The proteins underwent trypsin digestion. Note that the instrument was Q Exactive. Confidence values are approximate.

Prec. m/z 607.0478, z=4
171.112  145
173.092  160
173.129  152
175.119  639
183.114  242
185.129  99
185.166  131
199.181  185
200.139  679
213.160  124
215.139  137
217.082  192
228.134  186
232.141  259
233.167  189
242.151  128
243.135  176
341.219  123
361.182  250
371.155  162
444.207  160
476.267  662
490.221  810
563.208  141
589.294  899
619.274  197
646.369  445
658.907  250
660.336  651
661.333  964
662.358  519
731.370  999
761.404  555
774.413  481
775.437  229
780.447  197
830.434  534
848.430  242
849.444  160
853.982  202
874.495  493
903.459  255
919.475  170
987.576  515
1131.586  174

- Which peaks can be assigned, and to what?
  175.12 y1
232.14 y2
361.18 y3
490.22 y4
589.29 y5
660.34 y6
731.37 y7
830.43 y8
1131.59 y11
173.09 b2
619.27 b6
371.16 b4-H2O
242.15 int(VAA)
341.22 int(VAAV)

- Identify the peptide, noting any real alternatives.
  TASEMVLADDNFSTIVAAVEEGR
Posterior probability: 99%
Competing matches: none in contention

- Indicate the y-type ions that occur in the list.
  y1, y2, y3, y4, y5, y6, y7, y8 and y11.

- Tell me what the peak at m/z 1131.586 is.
  The ion y11 gives the peak at m/z 1131.586; it corresponds to the last 11 residues (STIVAAVEEGR), charge 1+.

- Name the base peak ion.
  The ion y7 accounts for m/z 731.370: the last 7 residues (AAVEEGR), charge 1+.

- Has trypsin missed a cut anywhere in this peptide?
  No missed sites.